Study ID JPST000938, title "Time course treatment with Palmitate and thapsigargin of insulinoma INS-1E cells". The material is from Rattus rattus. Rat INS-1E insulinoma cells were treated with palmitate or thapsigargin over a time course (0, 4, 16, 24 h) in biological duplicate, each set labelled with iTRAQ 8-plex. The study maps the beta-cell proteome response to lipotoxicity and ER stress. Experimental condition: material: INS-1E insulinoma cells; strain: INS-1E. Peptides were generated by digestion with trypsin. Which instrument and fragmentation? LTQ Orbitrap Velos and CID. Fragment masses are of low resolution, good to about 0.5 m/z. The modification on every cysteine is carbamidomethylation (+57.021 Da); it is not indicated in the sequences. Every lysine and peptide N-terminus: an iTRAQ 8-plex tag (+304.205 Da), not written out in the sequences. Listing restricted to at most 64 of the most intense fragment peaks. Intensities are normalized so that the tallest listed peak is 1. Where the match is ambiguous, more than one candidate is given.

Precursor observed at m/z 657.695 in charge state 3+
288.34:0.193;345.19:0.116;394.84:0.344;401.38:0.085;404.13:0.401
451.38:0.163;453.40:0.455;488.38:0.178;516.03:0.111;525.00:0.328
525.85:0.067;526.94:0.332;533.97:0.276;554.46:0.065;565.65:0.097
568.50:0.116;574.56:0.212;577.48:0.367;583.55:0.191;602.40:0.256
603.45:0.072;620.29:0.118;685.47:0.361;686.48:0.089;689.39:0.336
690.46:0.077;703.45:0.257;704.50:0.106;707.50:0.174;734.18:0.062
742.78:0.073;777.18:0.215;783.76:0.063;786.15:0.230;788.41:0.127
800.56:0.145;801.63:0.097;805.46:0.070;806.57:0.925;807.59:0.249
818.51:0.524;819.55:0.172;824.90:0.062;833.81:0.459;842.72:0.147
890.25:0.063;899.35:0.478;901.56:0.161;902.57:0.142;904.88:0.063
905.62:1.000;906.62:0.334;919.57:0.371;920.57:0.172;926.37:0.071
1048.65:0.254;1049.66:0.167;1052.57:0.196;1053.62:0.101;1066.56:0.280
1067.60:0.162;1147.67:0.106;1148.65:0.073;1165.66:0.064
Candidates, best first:
- VSESVVFTDTNSILR (99%)
Molecular formula: C79[13C]7H143N22[15N]O29; Matched intensity: 69%; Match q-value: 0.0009; Neutral mass: 1970.063 Da; Order taken from the database: V1-E3
Annotated peaks:
- 288.34: y2
- 401.38: y3
- 488.38: y4
- 602.40: y5
- 703.45: y6
- 818.51: y7
- 919.57: y8
- 1066.56: y9
- 533.97: y9++
- 1165.66: y10
- 583.55: y10++
- 620.29: b3
- 707.50: b4
- 806.57: b5
- 905.62: b6
- 1052.57: b7
- 526.94: b7++
- 577.48: b8++
- 685.47: b10++
- 786.15: b12++
- 842.72: b13++
- 899.35: b14++
- 901.56: y8-H2O
- 1147.67: y10-H2O
- 689.39: b4-H2O
- 788.41: b5-H2O
- 568.50: b8-H2O++
- 777.18: b12-H2O++
- 890.25: b14-H2O++
- 603.45: y5 isotope
- 690.46: b4-H2O isotope
- 704.50: y6 isotope
- 807.59: b5 isotope
- 819.55: y7 isotope
- 906.62: b6 isotope
- 920.57: y8 isotope
- 1053.62: b7 isotope
- 1067.60: y9 isotope